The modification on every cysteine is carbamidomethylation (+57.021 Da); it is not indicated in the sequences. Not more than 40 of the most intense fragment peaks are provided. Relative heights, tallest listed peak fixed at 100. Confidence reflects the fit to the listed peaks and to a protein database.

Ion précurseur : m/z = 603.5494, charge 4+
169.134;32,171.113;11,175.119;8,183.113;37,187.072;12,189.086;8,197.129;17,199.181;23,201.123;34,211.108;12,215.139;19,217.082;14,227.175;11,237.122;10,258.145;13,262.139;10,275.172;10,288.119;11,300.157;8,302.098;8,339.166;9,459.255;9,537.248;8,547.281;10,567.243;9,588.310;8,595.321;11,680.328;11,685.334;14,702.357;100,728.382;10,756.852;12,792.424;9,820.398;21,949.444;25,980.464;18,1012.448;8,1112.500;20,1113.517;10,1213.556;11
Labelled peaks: 262.139 is y2+ +DK, 547.281 is y4+ +RE, 820.398 is y6+ +CI, 949.444 is y7+ +E, 1112.500 is y8+ +Y, 1213.556 is y9+ +T, 756.852 is y12++ +LGE, 588.310 is b6+, 702.357 is b7+ +N, 685.334 is b7-NH3+, 288.119 is GET internal, 300.157 is LGE internal
Candidates, best first:
1. AGSKPFNPVLGETYECIREDK via the M+1 peak | 0.90

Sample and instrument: In terms of species, the sample is from Homo sapiens. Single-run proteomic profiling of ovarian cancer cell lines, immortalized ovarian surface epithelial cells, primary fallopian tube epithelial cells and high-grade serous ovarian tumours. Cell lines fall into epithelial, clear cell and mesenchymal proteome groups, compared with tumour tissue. The sample: material: cell line; strain: OVCAR5. Enzymatic digestion was performed using trypsin. Fragmentation was carried out by HCD.